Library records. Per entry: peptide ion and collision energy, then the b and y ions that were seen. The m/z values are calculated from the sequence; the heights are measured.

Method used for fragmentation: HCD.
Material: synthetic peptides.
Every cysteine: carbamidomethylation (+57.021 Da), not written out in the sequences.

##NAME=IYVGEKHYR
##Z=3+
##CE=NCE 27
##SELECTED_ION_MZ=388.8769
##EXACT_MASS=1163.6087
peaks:
[444.7379,1000] <y7^2+>
[526.2696,670] <y8^2+>
[395.2037,530] <y6^2+>
[789.4002,480] <y6>
[475.2412,260] <y3>
[603.3362,140] <y4>
[338.1823,110] <y2>
[277.1547,100] <b2>
[175.1190,70] <y1>
[302.1717,60] <y4^2+>
[732.3787,60] <y5>
[238.1242,40] <y3^2+>
[366.6930,40] <y5^2+>
[888.4686,30] <y7>

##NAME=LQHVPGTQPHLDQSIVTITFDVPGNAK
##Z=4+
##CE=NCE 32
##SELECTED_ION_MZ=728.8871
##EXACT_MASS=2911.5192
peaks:
[486.2671,1000] <y5>
[478.2773,480] <b4>
[847.4308,420] <y8>
[948.4785,420] <y9>
[379.2088,410] <b3>
[700.3624,390] <y7>
[769.8892,390] <b14^2+>
[826.4312,320] <b15^2+>
[585.3355,250] <y6>
[875.9654,240] <b16^2+>
[926.4892,120] <b17^2+>
[812.4237,90] <y23^3+>
[726.3731,80] <b13^2+>
[617.9952,70] <b17^3+>
[1162.6102,70] <y11>
[861.4577,50] <b8>
[242.1499,40] <b2>
[332.1928,30] <y3>
[389.2143,30] <y4>
[513.5952,30] <b14^3+>
[795.4303,30] <y15^2+>
[218.1499,20] <y2>
[243.6372,20] <y5^2+>
[474.7429,20] <y9^2+>
[548.2883,20] <b10^2+>
[604.8304,20] <b11^2+>
[662.3439,20] <b12^2+>
[689.3725,20] <b19^3+>
[727.3831,20] <y20^3+>
[1208.6534,20] <b11>
[1261.6787,20] <y12>
[1262.6633,20] <b23^2+>

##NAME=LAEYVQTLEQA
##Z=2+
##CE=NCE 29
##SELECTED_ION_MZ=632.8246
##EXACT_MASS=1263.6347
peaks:
[218.1135,1000] <y2>
[314.1711,790] <b3>
[185.1284,510] <b2>
[576.3028,390] <b5>
[477.2344,370] <b4>
[805.4091,330] <b7>
[347.1561,320] <y3>
[561.2878,260] <y5>
[689.3464,250] <y6>
[704.3614,220] <b6>
[460.2402,170] <y4>
[918.4931,170] <b8>
[1047.5356,80] <b9>

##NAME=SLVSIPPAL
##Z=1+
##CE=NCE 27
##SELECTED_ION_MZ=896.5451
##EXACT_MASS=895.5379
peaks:
[397.2445,1000] <y4>
[300.1918,60] <y3>
[201.1234,30] <b2>
[387.2238,30] <b4>
[510.3286,20] <y5>

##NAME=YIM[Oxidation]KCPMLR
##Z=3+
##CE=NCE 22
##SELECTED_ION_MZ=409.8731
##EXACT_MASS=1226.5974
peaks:
[476.2323,1000] <y7^2+>
[532.7743,370] <y8^2+>
[516.2963,340] <y4>
[288.2030,100] <y2>
[676.3269,100] <y5>
[258.6518,90] <y4^2+>
[277.1547,90] <b2>
[402.7146,80] <y6^2+>
[356.6615,70] <b5^2+>
[419.2435,60] <y3>
[175.1190,30] <y1>
[424.1901,30] <b3>
[712.3157,30] <b5>
[804.4219,30] <y6>
[338.6671,20] <y5^2+>
[405.1879,20] <b6^2+>
[552.2850,10] <b4>

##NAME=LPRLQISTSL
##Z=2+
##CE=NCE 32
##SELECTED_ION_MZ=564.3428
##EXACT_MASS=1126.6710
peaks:
[219.1339,1000] <y2>
[608.3879,740] <b5>
[721.4719,580] <b6>
[808.5040,550] <b7>
[909.5516,520] <b8>
[132.1019,400] <y1>
[996.5837,250] <b9>
[304.6976,190] <b5^2+>
[1014.5942,170] <y9>
[320.1816,90] <y3>
[404.7556,80] <b7^2+>
[367.2452,70] <b3>
[361.2396,60] <b6^2+>
[761.4404,60] <y7>
[480.3293,50] <b4>
[917.5414,50] <y8>
[407.2137,30] <y4>
[455.2794,20] <b8^2+>
[459.2744,10] <y8^2+>
[498.7955,10] <b9^2+>

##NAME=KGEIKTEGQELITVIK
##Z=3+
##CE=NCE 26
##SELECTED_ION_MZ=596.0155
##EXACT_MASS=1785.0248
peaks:
[829.4722,1000] <y15^2+>
[147.1128,500] <y1>
[260.1969,333] <y2>
[460.3130,333] <y4>
[550.7828,333] <b10^2+>
[573.3970,333] <y5>
[607.3248,333] <b11^2+>
[686.4811,333] <y6>
[815.5237,333] <y7>
[428.2504,167] <b4>
[714.3907,167] <b13^2+>
[763.9249,167] <b14^2+>